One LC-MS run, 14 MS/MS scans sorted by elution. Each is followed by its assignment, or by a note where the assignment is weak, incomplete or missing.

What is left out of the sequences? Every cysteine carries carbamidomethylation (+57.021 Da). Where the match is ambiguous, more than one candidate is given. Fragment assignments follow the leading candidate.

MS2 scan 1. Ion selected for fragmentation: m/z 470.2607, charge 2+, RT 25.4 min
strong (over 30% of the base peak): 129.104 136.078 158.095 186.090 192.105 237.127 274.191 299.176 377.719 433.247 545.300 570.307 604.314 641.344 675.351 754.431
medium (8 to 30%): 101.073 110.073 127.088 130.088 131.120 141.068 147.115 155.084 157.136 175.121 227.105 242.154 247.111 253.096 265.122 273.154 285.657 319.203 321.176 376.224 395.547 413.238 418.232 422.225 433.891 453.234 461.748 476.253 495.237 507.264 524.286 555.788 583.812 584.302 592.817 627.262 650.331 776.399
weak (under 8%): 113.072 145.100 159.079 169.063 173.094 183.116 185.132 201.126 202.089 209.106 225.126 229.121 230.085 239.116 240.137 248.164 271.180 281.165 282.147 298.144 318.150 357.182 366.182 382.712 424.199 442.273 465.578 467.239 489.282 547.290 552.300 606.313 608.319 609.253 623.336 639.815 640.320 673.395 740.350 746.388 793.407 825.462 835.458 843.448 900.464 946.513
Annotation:
| m/z | ion |
|---|---|
| 147.115 | y1+ +K |
| 376.224 | y4+ +TGA |
| 433.247 | y5+ +G |
| 570.307 | y6+ +H |
| 285.657 | y6++ |
| 641.344 | y7+ +A |
| 321.176 | y7++ |
| 754.431 | y8+ +I |
| 377.719 | y8++ |
| 825.462 | y9+ +A |
| 413.238 | y9++ |
| 186.090 | b2+ +NA |
| 299.176 | b3+ +I |
| 793.407 | b9+ |
| 129.104 | y1-H2O+ |
| 130.088 | y1-NH3+ |
| 201.126 | y2-NH3+ |
| 552.300 | y6-H2O+ |
| 623.336 | y7-H2O+ |
| 169.063 | b2-NH3+ |
| 281.165 | b3-H2O+ |
| 282.147 | b3-NH3+ |
| 158.095 | a2+ |
| 271.180 | a3+ |
| 461.748 | parent-NH3++ |
| 110.073 | H immonium |
Candidate: NAIAHGTGAK
Confidence: 99%
Other possibilities: none

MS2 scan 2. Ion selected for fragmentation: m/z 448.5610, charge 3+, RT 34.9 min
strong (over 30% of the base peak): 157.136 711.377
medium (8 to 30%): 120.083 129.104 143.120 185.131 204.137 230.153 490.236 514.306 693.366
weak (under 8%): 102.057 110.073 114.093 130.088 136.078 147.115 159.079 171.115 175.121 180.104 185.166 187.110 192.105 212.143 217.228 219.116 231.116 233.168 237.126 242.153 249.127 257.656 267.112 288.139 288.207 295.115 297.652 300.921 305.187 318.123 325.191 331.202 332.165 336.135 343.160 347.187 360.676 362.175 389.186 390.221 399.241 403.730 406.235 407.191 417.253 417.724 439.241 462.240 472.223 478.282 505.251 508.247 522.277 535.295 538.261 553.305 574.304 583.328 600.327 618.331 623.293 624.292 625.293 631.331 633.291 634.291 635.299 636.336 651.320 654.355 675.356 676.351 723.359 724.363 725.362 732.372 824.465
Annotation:
| m/z | ion |
|---|---|
| 175.121 | y1+ +R |
| 288.207 | y2+ +L |
| 417.253 | y3+ +E |
| 514.306 | y4+ +P |
| 257.656 | y4++ |
| 439.241 | b3+ +KYF |
| 399.241 | y3-H2O+ |
| 522.277 | b4-CH4SO+ |
| 651.320 | b5-CH4SO+ |
| 102.057 | E immonium |
| 120.083 | F immonium |
| 136.078 | Y immonium |
Candidate: KYFM[Oxidation]ENPELR picked at isotope +1
Confidence: 65%
Other possibilities: none

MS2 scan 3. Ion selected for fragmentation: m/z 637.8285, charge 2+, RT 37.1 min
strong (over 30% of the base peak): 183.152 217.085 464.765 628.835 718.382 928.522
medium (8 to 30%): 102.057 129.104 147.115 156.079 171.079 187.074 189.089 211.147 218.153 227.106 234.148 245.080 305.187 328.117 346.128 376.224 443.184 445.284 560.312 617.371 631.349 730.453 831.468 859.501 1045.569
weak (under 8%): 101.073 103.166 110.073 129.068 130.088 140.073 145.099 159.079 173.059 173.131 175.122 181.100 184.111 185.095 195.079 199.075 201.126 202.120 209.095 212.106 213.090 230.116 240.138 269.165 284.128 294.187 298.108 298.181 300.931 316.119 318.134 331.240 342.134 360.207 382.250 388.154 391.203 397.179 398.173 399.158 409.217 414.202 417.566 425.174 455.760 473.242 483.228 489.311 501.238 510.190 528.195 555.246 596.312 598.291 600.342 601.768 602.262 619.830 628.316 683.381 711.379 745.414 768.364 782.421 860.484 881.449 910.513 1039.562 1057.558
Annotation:
| m/z | ion |
|---|---|
| 147.115 | y1+ +K |
| 218.153 | y2+ +A |
| 331.240 | y3+ +I |
| 445.284 | y4+ +N |
| 560.312 | y5+ +D |
| 631.349 | y6+ +A |
| 718.382 | y7+ +S |
| 831.468 | y8+ +I |
| 928.522 | y9+ +P |
| 464.765 | y9++ |
| 1057.558 | y10+ +E |
| 217.085 | b2+ +TD |
| 346.128 | b3+ +E |
| 443.184 | b4+ +P |
| 129.104 | y1-H2O+ |
| 130.088 | y1-NH3+ |
| 201.126 | y2-NH3+ |
| 910.513 | y9-H2O+ |
| 455.760 | y9-H2O++ |
| 1039.562 | y10-H2O+ |
| 199.075 | b2-H2O+ |
| 328.117 | b3-H2O+ |
| 425.174 | b4-H2O+ |
| 189.089 | a2+ |
| 318.134 | a3+ |
| 628.316 | parent-H2O++ |
| 159.079 | int. SA |
| 183.152 | int. PI-CO |
| 187.074 | int. AD |
| 209.095 | int. EP-H2O |
| 211.147 | int. PI |
| 227.106 | int. EP |
| 245.080 | int. DE |
| 298.181 | int. PIS |
| 342.134 | int. DEP |
| 388.154 | int. SADN |
| 414.202 | int. ADNI |
| 598.291 | int. PISADN |
| 102.057 | E immonium |
Candidate: TDEPISADNIAK picked at isotope +1
Confidence: 99%
Other possibilities: none

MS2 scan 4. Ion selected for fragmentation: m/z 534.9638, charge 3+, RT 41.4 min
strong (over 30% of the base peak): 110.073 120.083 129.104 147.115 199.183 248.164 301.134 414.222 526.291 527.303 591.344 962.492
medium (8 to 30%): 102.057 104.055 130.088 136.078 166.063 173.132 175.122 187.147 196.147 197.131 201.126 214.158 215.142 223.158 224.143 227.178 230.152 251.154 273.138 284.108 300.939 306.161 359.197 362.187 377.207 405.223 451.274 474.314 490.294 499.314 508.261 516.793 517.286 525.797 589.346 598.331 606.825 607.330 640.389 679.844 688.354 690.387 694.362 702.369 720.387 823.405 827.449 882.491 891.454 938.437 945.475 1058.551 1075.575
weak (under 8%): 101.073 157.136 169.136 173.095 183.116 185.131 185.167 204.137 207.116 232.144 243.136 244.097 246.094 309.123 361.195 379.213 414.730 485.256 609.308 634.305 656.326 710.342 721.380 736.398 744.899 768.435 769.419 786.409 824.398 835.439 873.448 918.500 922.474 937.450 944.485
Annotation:
| m/z | ion |
|---|---|
| 147.115 | y1+ +K |
| 248.164 | y2+ +T |
| 377.207 | y3+ +E |
| 490.294 | y4+ +L |
| 591.344 | y5+ +T |
| 720.387 | y6+ +E |
| 891.454 | y8+ +GN |
| 962.492 | y9+ +A |
| 1075.575 | y10+ +I |
| 606.825 | y11++ +H |
| 688.354 | y12++ +Y |
| 744.899 | y13++ +I |
| 227.178 | b2+ +LI |
| 527.303 | b4+ +YH |
| 640.389 | b5+ +I |
| 882.491 | b8+ +AGN |
| 129.104 | y1-H2O+ |
| 130.088 | y1-NH3+ |
| 230.152 | y2-H2O+ |
| 359.197 | y3-H2O+ |
| 702.369 | y6-H2O+ |
| 873.448 | y8-H2O+ |
| 944.485 | y9-H2O+ |
| 945.475 | y9-NH3+ |
| 1058.551 | y10-NH3+ |
| 679.844 | y12-NH3++ |
| 199.183 | a2+ |
| 379.213 | int. HIAG |
| 414.222 | int. IYH |
| 485.256 | int. YHIA |
| 102.057 | E immonium |
| 110.073 | H immonium |
| 136.078 | Y immonium |
| 607.330 | y11++ M+1 |
Candidate: LIYHIAGNETLETK picked at isotope +1
Confidence: 99%
Other possibilities: none

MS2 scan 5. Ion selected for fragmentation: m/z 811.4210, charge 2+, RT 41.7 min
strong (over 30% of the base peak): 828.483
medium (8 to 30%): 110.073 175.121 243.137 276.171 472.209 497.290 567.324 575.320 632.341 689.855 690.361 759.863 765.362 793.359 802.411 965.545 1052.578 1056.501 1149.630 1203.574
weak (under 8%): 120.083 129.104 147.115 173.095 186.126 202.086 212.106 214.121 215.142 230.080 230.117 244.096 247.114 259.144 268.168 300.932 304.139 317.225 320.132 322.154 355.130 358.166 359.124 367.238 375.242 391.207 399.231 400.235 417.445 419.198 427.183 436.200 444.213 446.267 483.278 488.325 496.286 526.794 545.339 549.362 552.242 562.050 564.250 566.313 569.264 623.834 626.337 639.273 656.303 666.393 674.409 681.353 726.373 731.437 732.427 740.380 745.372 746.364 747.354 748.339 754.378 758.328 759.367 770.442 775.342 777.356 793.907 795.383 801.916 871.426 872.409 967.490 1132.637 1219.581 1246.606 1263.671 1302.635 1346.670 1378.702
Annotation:
| m/z | ion |
|---|---|
| 175.121 | y1+ +R |
| 276.171 | y2+ +T |
| 375.242 | y3+ +V |
| 488.325 | y4+ +L |
| 674.409 | y5+ +W |
| 731.437 | y6+ +G |
| 828.483 | y7+ +P |
| 965.545 | y8+ +H |
| 483.278 | y8++ |
| 1052.578 | y9+ +S |
| 526.794 | y9++ |
| 1149.630 | y10+ +P |
| 575.320 | y10++ |
| 1263.671 | y11+ +N |
| 632.341 | y11++ |
| 1378.702 | y12+ +D |
| 689.855 | y12++ |
| 754.378 | y13++ +E |
| 243.137 | b2+ +IE |
| 358.166 | b3+ +D |
| 472.209 | b4+ +N |
| 569.264 | b5+ +P |
| 656.303 | b6+ +S |
| 793.359 | b7+ +H |
| 1246.606 | b11+ |
| 259.144 | y2-NH3+ |
| 566.313 | y10-H2O++ |
| 623.834 | y11-NH3++ |
| 745.372 | y13-H2O++ |
| 552.242 | b5-NH3+ |
| 639.273 | b6-NH3+ |
| 775.342 | b7-H2O+ |
| 872.409 | b8-H2O+ |
| 215.142 | a2+ |
| 444.213 | a4+ |
| 765.362 | a7+ |
| 801.916 | parent-H2O++ |
| 802.411 | parent-NH3++ |
| 202.086 | int. DN-CO |
| 212.106 | int. NP |
| 230.080 | int. DN |
| 322.154 | int. PSH |
| 359.124 | int. EDN |
| 436.200 | int. NPSH |
| 110.073 | H immonium |
| 690.361 | y12++ M+1 |
Candidate: IEDNPSHPGWLVTR picked at isotope +1
Confidence: 99%
Other possibilities: none

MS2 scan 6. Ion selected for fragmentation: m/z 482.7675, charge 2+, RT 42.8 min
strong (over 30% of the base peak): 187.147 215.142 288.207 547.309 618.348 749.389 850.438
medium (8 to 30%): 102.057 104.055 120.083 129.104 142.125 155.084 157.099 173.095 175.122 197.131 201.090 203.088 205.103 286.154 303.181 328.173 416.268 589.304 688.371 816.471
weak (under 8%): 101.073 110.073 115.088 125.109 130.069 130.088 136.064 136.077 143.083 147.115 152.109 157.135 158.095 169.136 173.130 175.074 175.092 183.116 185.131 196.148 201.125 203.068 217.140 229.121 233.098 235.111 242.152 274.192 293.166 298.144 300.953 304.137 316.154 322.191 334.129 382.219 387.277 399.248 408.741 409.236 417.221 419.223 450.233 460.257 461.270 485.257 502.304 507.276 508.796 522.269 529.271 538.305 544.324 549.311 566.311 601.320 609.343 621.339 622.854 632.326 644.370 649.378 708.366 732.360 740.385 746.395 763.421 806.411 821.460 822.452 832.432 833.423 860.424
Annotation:
| m/z | ion |
|---|---|
| 175.122 | y1+ +R |
| 303.181 | y2+ +Q |
| 416.268 | y3+ +I |
| 547.309 | y4+ +M |
| 618.348 | y5+ +A |
| 749.389 | y6+ +M |
| 850.438 | y7+ +T |
| 215.142 | b2+ +IT |
| 417.221 | b4+ +MA |
| 158.095 | y1-NH3+ |
| 286.154 | y2-NH3+ |
| 601.320 | y5-NH3+ |
| 732.360 | y6-NH3+ |
| 832.432 | y7-H2O+ |
| 197.131 | b2-H2O+ |
| 328.173 | b3-H2O+ |
| 187.147 | a2+ |
| 175.092 | int. MA-CO |
| 203.088 | int. MA |
| 205.103 | int. TM-CO |
| 233.098 | int. TM |
| 242.152 | int. IQ |
| 304.137 | int. TMA |
| 334.129 | int. MAM |
| 101.073 | Q immonium |
| 104.055 | M immonium |
Candidate: ITMAMIQR picked at isotope +1
Confidence: 99%
Other possibilities: none

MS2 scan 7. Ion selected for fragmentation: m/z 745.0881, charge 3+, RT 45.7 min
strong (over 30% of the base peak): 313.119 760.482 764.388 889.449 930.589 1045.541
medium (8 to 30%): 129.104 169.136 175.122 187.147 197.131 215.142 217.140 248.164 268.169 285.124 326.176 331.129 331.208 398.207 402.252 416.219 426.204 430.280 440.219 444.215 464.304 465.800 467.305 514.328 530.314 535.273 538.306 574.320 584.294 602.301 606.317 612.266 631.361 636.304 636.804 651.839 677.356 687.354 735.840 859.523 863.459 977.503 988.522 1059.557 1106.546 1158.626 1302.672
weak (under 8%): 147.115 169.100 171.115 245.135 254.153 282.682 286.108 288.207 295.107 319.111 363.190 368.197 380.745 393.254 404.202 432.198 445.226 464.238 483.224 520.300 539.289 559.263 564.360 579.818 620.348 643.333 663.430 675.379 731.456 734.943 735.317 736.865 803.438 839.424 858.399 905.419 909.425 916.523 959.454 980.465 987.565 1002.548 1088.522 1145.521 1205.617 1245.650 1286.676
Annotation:
| m/z | ion |
|---|---|
| 147.115 | y1+ +K |
| 248.164 | y2+ +T |
| 363.190 | y3+ +D |
| 464.238 | y4+ +T |
| 606.317 | y6+ +AA |
| 677.356 | y7+ +A |
| 764.388 | y8+ +S |
| 863.459 | y9+ +V |
| 977.503 | y10+ +N |
| 1106.546 | y11+ +E |
| 1205.617 | y12+ +V |
| 1302.672 | y13+ +P |
| 651.839 | y13++ |
| 687.354 | y14++ +A |
| 467.305 | b5+ |
| 564.360 | b6+ +P |
| 282.682 | b6++ |
| 331.208 | b7++ +P |
| 760.482 | b8+ +V |
| 380.745 | b8++ |
| 430.280 | b9++ +V |
| 930.589 | b10+ +A |
| 465.800 | b10++ |
| 514.328 | b11++ +P |
| 734.943 | b15++ |
| 129.104 | y1-H2O+ |
| 268.169 | int. APV |
| 326.176 | int. PVE |
| 393.254 | int. PPVV |
| 440.219 | int. PVEN |
| 539.289 | int. PVENV |
Candidate: KAPVAPPVVAPVENVSAAATDTK picked at isotope +1
Confidence: 99%
Other possibilities: none

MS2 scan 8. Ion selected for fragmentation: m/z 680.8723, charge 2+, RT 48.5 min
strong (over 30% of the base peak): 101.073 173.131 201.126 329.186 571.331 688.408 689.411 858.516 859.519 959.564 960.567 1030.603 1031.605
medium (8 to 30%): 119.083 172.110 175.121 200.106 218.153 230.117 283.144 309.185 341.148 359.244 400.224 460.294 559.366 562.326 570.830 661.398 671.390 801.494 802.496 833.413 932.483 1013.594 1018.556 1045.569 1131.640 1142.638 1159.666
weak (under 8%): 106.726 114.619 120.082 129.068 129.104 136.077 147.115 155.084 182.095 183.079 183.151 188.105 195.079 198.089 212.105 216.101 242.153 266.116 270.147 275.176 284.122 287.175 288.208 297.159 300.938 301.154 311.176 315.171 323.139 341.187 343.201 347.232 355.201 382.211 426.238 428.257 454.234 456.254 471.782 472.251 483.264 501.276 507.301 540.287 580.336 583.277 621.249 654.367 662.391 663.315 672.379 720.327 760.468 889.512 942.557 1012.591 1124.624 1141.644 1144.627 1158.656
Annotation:
| m/z | ion |
|---|---|
| 175.121 | y1+ +R |
| 720.327 | y6+ |
| 833.413 | y7+ +I |
| 932.483 | y8+ +V |
| 1045.569 | y9+ +L |
| 1144.627 | y10+ +V |
| 216.101 | b2+ +NT |
| 315.171 | b3+ +V |
| 428.257 | b4+ +L |
| 198.089 | b2-H2O+ |
| 297.159 | b3-H2O+ |
| 188.105 | a2+ |
| 287.175 | a3+ |
Candidate: NTVLVIVSDEDR picked at isotope +1
Confidence: 60%
Other possibilities: none

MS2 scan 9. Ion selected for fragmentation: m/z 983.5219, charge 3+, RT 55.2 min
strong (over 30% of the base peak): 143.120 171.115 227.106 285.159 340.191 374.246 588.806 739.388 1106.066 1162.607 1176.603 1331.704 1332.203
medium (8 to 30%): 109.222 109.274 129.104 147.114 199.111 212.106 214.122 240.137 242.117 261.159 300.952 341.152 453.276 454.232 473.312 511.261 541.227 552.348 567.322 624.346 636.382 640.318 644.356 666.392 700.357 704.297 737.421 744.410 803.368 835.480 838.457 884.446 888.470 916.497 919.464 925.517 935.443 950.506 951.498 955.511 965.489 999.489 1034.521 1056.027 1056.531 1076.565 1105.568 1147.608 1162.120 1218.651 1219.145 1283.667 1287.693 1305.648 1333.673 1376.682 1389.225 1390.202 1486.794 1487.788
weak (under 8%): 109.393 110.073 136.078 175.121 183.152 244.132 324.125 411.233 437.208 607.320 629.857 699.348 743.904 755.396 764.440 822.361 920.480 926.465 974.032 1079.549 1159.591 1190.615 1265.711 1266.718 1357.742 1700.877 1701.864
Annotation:
| m/z | ion |
|---|---|
| 147.114 | y1+ +K |
| 261.159 | y2+ +N |
| 374.246 | y3+ +L |
| 473.312 | y4+ +V |
| 636.382 | y5+ +Y |
| 764.440 | y6+ +Q |
| 835.480 | y7+ +A |
| 950.506 | y8+ +D |
| 1079.549 | y9+ +E |
| 1176.603 | y10+ +P |
| 588.806 | y10++ |
| 1305.648 | y11+ +E |
| 1376.682 | y12+ +A |
| 1700.877 | y16+ |
| 919.464 | y17++ +H |
| 999.489 | y18++ +C |
| 1056.027 | y19++ +I |
| 1105.568 | y20++ +V |
| 1162.120 | y21++ +L |
| 1218.651 | y22++ +I |
| 1331.704 | y24++ +PE |
| 171.115 | b2+ +AV |
| 285.159 | b3+ +N |
| 511.261 | b5+ +PE |
| 624.346 | b6+ +I |
| 737.421 | b7+ +L |
| 1056.531 | b20++ |
| 129.104 | y1-H2O+ |
| 244.132 | y2-NH3+ |
| 1159.591 | y10-NH3+ |
| 607.320 | b6-NH3+ |
| 143.120 | a2+ |
| 199.111 | int. PE-CO |
| 212.106 | int. NP |
| 214.122 | int. VN |
| 227.106 | int. PE |
| 340.191 | int. PEI |
| 341.152 | int. NPE |
| 453.276 | int. PEIL |
| 454.232 | int. NPEI |
| 552.348 | int. PEILV |
| 704.297 | int. PEDAQY |
| 110.073 | H immonium |
| 136.078 | Y immonium |
| 1106.066 | y20++ M+1 |
| 1219.145 | y22++ M+1 |
| 1332.203 | y24++ M+1 |
Candidate: AVNPEILVICHGGPIAEPEDAQYVLNK picked at isotope +2
Confidence: 99%
Other possibilities: none

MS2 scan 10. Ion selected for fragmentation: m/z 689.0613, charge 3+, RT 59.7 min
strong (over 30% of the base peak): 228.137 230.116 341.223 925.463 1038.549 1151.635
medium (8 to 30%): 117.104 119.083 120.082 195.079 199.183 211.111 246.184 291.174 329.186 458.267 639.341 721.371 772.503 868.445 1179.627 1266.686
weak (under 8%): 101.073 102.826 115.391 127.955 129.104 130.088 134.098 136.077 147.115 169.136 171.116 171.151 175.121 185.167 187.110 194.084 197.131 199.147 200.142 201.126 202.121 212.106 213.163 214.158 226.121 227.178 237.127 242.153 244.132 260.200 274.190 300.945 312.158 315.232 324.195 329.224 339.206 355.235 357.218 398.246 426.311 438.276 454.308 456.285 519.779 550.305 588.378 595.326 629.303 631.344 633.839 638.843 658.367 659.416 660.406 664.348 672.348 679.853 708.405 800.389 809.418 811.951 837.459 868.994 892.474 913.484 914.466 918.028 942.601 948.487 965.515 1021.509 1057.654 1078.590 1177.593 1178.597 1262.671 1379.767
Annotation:
| m/z | ion |
|---|---|
| 147.115 | y1+ +K |
| 246.184 | y2+ +V |
| 458.267 | y4+ +PD |
| 595.326 | y5+ +H |
| 708.405 | y6+ +L |
| 837.459 | y7+ +E |
| 965.515 | y8+ +Q |
| 1078.590 | y9+ +L |
| 1266.686 | y11+ +ST |
| 633.839 | y11++ |
| 1379.767 | y12+ +I |
| 811.951 | y15++ +GSV |
| 918.028 | y17++ +VI |
| 230.116 | b2+ +TQ |
| 329.186 | b3+ +V |
| 129.104 | y1-H2O+ |
| 130.088 | y1-NH3+ |
| 948.487 | y8-NH3+ |
| 212.106 | b2-H2O+ |
| 312.158 | b3-NH3+ |
| 202.121 | a2+ |
| 226.121 | int. GSV-H2O |
| 244.132 | int. GSV |
| 341.223 | int. QVI |
| 357.218 | int. VIGS |
| 398.246 | int. QVIG |
| 101.073 | Q immonium |
Candidate: TQVIGSVISTLQELHPDVK picked at isotope +1
Confidence: 99%
Other possibilities: none

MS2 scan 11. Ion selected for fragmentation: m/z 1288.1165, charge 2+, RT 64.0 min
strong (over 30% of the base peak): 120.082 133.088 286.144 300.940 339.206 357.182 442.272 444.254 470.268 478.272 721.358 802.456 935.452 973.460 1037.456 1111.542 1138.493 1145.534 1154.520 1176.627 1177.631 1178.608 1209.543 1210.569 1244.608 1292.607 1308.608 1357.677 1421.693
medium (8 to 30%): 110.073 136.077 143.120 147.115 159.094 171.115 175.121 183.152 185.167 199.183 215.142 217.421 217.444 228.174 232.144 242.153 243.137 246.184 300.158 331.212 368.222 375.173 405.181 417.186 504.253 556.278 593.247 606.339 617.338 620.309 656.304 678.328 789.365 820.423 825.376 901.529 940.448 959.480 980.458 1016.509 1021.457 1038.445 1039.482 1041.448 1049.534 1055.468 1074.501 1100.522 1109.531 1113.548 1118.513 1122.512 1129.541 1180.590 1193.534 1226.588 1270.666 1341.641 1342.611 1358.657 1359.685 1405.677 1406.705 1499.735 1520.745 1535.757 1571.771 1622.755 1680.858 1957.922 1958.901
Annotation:
| m/z | ion |
|---|---|
| 147.115 | y1+ +K |
| 246.184 | y2+ +V |
| 620.309 | y5+ +NEM |
| 721.358 | y6+ +T |
| 820.423 | y7+ +V |
| 935.452 | y8+ +D |
| 1292.607 | y11+ +DEI |
| 1405.677 | y12+ +L |
| 171.115 | b2+ +GI |
| 286.144 | b3+ +D |
| 357.182 | b4+ +A |
| 470.268 | b5+ +L |
| 617.338 | b6+ +F |
| 789.365 | b8+ +GD |
| 1039.482 | b10+ +YS |
| 228.174 | y2-H2O+ |
| 1100.522 | y19-NH3++ |
| 1193.534 | y21-NH3++ |
| 1021.457 | b10-H2O+ |
| 143.120 | a2+ |
| 442.272 | a5+ |
| 300.158 | int. IDA |
| 120.082 | F immonium |
| 136.077 | Y immonium |
Candidate: GIDALFGDYSELDEIDVTNEMVK picked at isotope +2
Confidence: 99%
Other possibilities: none

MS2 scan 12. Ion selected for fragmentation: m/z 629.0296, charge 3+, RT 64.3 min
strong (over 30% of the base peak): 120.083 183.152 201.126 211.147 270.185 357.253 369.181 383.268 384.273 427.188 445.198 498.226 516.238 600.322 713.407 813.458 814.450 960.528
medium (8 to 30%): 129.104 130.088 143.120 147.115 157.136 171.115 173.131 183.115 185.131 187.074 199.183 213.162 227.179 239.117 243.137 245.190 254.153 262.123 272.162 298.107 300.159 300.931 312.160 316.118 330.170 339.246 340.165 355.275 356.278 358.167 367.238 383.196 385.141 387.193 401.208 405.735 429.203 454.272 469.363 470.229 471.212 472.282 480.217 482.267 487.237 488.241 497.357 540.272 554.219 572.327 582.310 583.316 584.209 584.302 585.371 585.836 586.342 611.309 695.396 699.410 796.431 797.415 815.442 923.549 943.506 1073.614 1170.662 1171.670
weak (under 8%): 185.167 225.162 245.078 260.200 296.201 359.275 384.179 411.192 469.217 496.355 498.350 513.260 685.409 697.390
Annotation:
| m/z | ion |
|---|---|
| 147.115 | y1+ +K |
| 260.200 | y2+ +L |
| 357.253 | y3+ +P |
| 472.282 | y4+ +D |
| 585.371 | y5+ +I |
| 699.410 | y6+ +N |
| 813.458 | y7+ +N |
| 960.528 | y8+ +F |
| 1073.614 | y9+ +L |
| 1170.662 | y10+ +P |
| 585.836 | y10++ |
| 239.117 | b2+ +TH |
| 340.165 | b3+ +T |
| 487.237 | b4+ +F |
| 600.322 | b5+ +L |
| 713.407 | b6+ +L |
| 405.735 | b7++ +P |
| 923.549 | b8+ +L |
| 129.104 | y1-H2O+ |
| 130.088 | y1-NH3+ |
| 339.246 | y3-H2O+ |
| 454.272 | y4-H2O+ |
| 796.431 | y7-NH3+ |
| 943.506 | y8-NH3+ |
| 582.310 | b5-H2O+ |
| 695.396 | b6-H2O+ |
| 697.390 | b12-H2O++ |
| 572.327 | a5+ |
| 685.409 | a6+ |
| 120.083 | F immonium |
| 583.316 | b5-H2O+ M+1 |
| 586.342 | y10++ M+1 |
| 1171.670 | y10+ M+1 |
Candidate: THTFLLPLFNNIDPLK picked at isotope +2
Confidence: 99%
Other possibilities: none

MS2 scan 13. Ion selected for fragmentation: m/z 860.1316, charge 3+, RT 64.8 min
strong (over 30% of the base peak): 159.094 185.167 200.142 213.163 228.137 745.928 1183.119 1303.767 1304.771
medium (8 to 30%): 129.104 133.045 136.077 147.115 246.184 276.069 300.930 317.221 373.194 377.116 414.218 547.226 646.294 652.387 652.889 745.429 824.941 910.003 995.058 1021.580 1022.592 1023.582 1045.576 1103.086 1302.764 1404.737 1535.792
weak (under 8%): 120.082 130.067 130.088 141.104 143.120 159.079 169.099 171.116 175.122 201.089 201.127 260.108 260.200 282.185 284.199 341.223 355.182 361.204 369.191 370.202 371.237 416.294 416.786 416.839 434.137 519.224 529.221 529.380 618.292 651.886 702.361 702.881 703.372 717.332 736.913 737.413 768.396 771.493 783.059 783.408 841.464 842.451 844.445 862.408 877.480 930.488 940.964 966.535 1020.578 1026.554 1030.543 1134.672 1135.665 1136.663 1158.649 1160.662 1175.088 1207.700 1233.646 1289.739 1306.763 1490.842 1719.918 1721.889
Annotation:
| m/z | ion |
|---|---|
| 147.115 | y1+ +K |
| 246.184 | y2+ +V |
| 317.221 | y3+ +A |
| 416.294 | y4+ +V |
| 529.380 | y5+ +I |
| 771.493 | y7+ +LE |
| 1160.662 | y10+ +TCK |
| 1289.739 | y11+ +E |
| 1404.737 | y12+ +D |
| 702.881 | y12++ |
| 1535.792 | y13+ +M |
| 768.396 | y13++ |
| 824.941 | y14++ +L |
| 1719.918 | y15+ +A |
| 910.003 | y16++ +V |
| 966.535 | y17++ +L |
| 995.058 | y18++ +G |
| 1045.576 | y19++ +T |
| 1103.086 | y20++ +D |
| 1183.119 | y21++ +C |
| 213.163 | b2+ +LV |
| 373.194 | b3+ +C |
| 646.294 | b6+ +DTG |
| 129.104 | y1-H2O+ |
| 130.088 | y1-NH3+ |
| 355.182 | b3-H2O+ |
| 185.167 | a2+ |
| 284.199 | int. LVA |
| 341.223 | int. GLVA |
| 377.116 | int. CDT |
| 434.137 | int. CDTG |
| 133.045 | C(cam) immonium |
Candidate: LVCDTGLVALMDETCKLEIVAVK picked at isotope +1
Confidence: 99%
Other possibilities: none

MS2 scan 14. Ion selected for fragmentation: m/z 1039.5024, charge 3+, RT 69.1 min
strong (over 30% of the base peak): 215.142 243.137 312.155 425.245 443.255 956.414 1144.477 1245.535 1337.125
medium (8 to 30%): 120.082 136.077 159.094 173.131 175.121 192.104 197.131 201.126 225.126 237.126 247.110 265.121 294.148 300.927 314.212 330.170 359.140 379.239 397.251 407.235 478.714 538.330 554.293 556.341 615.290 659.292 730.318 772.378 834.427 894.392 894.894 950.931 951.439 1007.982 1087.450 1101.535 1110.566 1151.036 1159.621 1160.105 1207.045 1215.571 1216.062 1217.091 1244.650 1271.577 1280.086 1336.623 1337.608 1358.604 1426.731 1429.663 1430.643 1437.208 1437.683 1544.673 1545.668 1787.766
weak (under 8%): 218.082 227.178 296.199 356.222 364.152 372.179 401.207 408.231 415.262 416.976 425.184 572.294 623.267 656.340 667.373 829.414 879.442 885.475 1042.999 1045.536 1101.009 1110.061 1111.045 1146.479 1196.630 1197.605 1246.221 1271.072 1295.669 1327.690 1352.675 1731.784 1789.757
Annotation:
| m/z | ion |
|---|---|
| 175.121 | y1+ +R |
| 615.290 | y5+ |
| 730.318 | y6+ +D |
| 956.414 | y8+ +PE |
| 478.714 | y8++ |
| 1087.450 | y9+ +M |
| 1144.477 | y10+ +G |
| 1245.535 | y11+ +T |
| 623.267 | y11++ |
| 1358.604 | y12+ +L |
| 1429.663 | y13+ +A |
| 1544.673 | y14+ +D |
| 1787.766 | y16+ +GW |
| 894.392 | y16++ |
| 950.931 | y17++ +L |
| 1042.999 | y19++ +AL |
| 1151.036 | y21++ +TD |
| 1215.571 | y22++ +E |
| 1280.086 | y23++ +E |
| 1336.623 | y24++ +L |
| 243.137 | b2+ +EI |
| 330.170 | b3+ +S |
| 443.255 | b4+ +L |
| 556.341 | b5+ +L |
| 1101.535 | b10+ |
| 1327.690 | b12+ +LL |
| 1207.045 | y22-NH3++ |
| 1271.072 | y23-H2O++ |
| 1271.577 | y23-NH3++ |
| 225.126 | b2-H2O+ |
| 312.155 | b3-H2O+ |
| 425.245 | b4-H2O+ |
| 538.330 | b5-H2O+ |
| 667.373 | b6-H2O+ |
| 1196.630 | b11-H2O+ |
| 215.142 | a2+ |
| 415.262 | a4+ |
| 173.131 | int. IS-CO |
| 201.126 | int. IS |
| 227.178 | int. LL |
| 296.199 | int. ISL-H2O |
| 314.212 | int. ISL |
| 356.222 | int. LLE |
| 359.140 | int. GWD |
| 372.179 | int. LEE |
| 401.207 | int. TDAL |
| 159.094 | W immonium |
| 894.894 | y16++ M+1 |
| 951.439 | y17++ M+1 |
| 1216.062 | y22++ M+1 |
| 1337.125 | y24++ M+1 |
| 1545.668 | y14+ M+1 |
Candidate: EISLLEETDALLGWDALTGMPEDSSEHR picked at isotope +2
Confidence: 99%
Other possibilities: none

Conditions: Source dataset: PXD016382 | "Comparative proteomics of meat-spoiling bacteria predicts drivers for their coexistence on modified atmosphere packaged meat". Recorded for this sample: material: bacterial cells; medium: meat simulation medium; time: exponential growth phase. Protease used: trypsin. The peptide ions were fragmented by HCD; the mass spectrometer was Q Exactive HF-X.